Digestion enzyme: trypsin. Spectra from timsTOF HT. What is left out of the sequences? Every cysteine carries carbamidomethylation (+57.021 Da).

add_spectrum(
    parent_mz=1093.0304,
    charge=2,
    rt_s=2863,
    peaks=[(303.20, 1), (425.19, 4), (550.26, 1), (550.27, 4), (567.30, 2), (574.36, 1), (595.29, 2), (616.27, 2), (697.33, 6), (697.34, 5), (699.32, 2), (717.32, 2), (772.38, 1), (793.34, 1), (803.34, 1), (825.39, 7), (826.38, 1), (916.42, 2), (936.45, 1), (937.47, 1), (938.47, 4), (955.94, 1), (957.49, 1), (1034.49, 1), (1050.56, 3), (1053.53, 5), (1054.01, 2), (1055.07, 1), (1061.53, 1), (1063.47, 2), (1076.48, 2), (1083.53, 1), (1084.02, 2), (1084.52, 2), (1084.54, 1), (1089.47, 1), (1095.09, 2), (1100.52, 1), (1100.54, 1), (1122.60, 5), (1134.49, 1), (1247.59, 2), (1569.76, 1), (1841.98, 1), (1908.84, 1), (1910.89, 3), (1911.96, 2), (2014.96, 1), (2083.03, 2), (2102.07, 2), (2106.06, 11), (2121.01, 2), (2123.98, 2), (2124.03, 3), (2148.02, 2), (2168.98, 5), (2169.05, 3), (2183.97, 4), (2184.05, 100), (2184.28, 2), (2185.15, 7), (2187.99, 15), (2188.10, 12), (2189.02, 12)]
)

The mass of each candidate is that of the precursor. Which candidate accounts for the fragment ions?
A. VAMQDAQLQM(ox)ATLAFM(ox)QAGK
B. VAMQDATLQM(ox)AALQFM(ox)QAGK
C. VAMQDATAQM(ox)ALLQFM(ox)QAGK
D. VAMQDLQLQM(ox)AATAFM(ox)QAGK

C; VAMQDATAQM(ox)ALLQFM(ox)QAGK. Matches (b and y ions) = 7 for A, 10 for B, 14 for C and 4 for D.

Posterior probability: 0.99
Fragment matches: 550.27: y5 | 616.27: b6 | 697.33: y6 | 699.32: b7-18 | 717.32: b7 | 825.39: y7 | 916.42: b9 | 938.47: y8 | 1034.49: y19-18(2+) | 1063.47: b10 | 1084.02: prec-18(2+) | 1084.52: prec-17(2+) | 1122.60: y10 | 1134.49: b11 | 1247.59: b12 | 1569.76: y14 | 1910.89: b17 | 2014.96: y18